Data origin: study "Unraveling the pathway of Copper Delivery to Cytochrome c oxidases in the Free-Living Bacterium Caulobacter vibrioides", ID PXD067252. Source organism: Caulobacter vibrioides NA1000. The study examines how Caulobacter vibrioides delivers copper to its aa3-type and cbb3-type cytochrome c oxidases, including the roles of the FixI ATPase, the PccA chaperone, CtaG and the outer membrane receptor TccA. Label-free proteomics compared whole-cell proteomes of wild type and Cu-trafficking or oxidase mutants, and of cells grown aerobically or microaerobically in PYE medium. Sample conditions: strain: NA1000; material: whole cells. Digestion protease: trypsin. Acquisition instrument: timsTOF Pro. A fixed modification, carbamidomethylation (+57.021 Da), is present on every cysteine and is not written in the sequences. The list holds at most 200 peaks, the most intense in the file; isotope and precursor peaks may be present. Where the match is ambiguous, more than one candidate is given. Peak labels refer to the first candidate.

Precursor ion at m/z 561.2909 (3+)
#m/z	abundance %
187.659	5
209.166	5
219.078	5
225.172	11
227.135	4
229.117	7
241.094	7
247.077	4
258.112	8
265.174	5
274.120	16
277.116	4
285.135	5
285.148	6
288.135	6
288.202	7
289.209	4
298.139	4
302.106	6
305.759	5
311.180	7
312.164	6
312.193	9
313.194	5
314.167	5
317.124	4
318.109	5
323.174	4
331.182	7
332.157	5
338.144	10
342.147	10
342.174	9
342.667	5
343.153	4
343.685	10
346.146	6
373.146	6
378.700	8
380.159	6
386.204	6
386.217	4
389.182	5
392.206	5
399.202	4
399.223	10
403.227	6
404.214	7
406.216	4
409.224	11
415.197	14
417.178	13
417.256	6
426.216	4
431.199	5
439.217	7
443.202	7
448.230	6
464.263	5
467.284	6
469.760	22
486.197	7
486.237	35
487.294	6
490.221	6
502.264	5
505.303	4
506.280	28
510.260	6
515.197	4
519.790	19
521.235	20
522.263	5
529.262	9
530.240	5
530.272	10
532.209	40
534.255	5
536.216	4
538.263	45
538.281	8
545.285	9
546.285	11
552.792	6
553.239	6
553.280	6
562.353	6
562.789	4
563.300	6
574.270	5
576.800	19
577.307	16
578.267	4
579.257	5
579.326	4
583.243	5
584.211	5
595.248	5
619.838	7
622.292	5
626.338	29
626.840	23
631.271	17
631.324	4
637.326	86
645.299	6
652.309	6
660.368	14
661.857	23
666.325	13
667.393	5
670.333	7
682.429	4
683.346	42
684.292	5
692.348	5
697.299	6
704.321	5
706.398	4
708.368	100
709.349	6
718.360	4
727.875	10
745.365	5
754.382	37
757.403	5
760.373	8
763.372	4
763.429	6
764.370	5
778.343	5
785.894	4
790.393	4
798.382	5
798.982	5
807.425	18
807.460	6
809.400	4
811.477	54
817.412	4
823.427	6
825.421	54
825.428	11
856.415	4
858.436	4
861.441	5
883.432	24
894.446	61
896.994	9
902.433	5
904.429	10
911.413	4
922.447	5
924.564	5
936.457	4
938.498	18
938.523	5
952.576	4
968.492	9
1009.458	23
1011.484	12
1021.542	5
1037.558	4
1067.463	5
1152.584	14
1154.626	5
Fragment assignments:
y2+ +IR	288.202
y4+ +EE	546.285
y5+ +H	683.346
y5++	342.174
y6+ +A	754.382
y7+ +A	825.421
y8+ +L	938.498
y8++	469.760
y9+ +V	1037.558
y10+ +D	1152.584
y10++	576.800
y11++ +V	626.338
y12++ +A	661.857
b2+ +LD	229.117
b4+ +MA	431.199
b5+ +V	530.272
b6+ +D	645.299
y4-NH3+	529.262
y5-NH3+	666.325
y7-H2O+	807.425
y7-H2O++	404.214
y13-H2O++	718.360
b3-H2O+	342.147
b14-H2O++	745.365
a3+	332.157
internal-DMA	318.109
internal-AHE	338.144
internal-DVLA	399.223
internal-DMAV	417.178
b3-H2O+ 13C	343.153
y10++ 13C	577.307
y11++ 13C	626.840
Top hit: LDMAVDVLAAHEEIR
How sure: 0.99
Could also be: none close
Mods: none
Chemical formula: C72H120N20O24S
Calculated mass: 1680.8505 Da
Mass error: +0.2 ppm
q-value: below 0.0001
Protein: Magnesium and cobalt efflux protein corB (CCNA_03112, A0A0H3CDZ1)
Taxon: Caulobacter vibrioides
Measured neutral mass: 1680.851 Da